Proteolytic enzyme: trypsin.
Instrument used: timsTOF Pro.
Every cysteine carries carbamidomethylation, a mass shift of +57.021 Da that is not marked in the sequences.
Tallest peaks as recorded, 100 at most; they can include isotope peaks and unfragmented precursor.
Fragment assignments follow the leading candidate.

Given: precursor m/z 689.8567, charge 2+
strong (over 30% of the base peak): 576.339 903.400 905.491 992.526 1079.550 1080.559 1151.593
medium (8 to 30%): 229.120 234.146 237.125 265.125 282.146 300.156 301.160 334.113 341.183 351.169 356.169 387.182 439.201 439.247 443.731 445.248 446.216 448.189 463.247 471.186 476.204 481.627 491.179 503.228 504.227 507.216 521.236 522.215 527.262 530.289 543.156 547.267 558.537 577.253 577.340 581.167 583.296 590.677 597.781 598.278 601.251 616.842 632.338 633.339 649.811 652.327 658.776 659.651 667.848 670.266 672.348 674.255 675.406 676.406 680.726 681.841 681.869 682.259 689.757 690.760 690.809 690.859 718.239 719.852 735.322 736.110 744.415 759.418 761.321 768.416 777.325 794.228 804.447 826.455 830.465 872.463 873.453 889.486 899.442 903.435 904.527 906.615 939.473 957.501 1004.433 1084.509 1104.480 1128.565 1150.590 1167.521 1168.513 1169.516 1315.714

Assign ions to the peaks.
234.146: y2 +SK | 463.247: y4 +QT | 576.339: y5 +L | 675.406: y6 +V | 804.447: y7 +E | 905.491: y8 +T | 992.526: y9 +S | 1079.550: y10 +S | 1150.590: y11 +A | 229.120: b2 +EV | 300.156: b3 +A | 387.182: b4 +S | 445.248: y4-H2O | 446.216: y4-NH3 | 282.146: b3-H2O | 1128.565: b11-NH3 | 577.340: y5 iso1 | 676.406: y6 iso1 | 1080.559: y10 iso1 | 1151.593: y11 iso1

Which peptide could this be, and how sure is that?
- EVASSTEVLQTSK | very strong

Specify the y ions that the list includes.
y2, y4, y5, y6, y7, y8, y9, y10 and y11.

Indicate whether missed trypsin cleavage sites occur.
No missed cleavages.